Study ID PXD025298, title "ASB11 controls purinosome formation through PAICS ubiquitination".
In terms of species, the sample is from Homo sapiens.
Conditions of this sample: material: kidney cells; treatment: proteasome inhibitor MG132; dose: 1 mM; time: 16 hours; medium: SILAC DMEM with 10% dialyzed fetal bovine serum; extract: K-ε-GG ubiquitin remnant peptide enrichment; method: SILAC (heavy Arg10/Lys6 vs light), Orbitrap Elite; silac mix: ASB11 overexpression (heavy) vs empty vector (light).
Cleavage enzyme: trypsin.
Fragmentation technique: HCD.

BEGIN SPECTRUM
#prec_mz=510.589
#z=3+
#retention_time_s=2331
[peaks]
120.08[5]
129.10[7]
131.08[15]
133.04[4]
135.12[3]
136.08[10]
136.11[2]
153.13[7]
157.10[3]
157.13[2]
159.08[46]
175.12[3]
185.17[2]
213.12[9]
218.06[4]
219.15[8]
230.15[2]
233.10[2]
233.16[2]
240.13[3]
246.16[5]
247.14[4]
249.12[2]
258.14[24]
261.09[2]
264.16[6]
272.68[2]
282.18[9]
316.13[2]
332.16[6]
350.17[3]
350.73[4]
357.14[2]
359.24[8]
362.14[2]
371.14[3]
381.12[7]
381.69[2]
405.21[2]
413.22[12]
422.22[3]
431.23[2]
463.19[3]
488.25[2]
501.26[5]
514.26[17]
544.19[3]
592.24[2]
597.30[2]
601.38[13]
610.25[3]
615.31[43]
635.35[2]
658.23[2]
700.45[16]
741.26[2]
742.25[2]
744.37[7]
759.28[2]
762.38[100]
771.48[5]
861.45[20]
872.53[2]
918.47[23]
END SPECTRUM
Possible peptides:
* C[Carbamidomethyl]GYYNTAVK[GG]LAR [0.99]
Formula: C66H104N20O20S
Cleavages seen: 10 of 11
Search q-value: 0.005
Source protein: E3 ubiquitin-protein transferase MAEA (MAEA, Q7L5Y9)
Species: Homo sapiens
Peak identities: 175.12 = y1, 246.16 = y2, 359.24 = y3, 601.38 = y4, 700.45 = y5, 350.73 = y5²⁺, 771.48 = y6, 872.53 = y7, 218.06 = b2, 381.12 = b3, 544.19 = b4, 658.23 = b5, 759.28 = b6, 741.26 = b6-H2O, 742.25 = b6-NH3, 133.04 = a1, 136.08 = immonium Y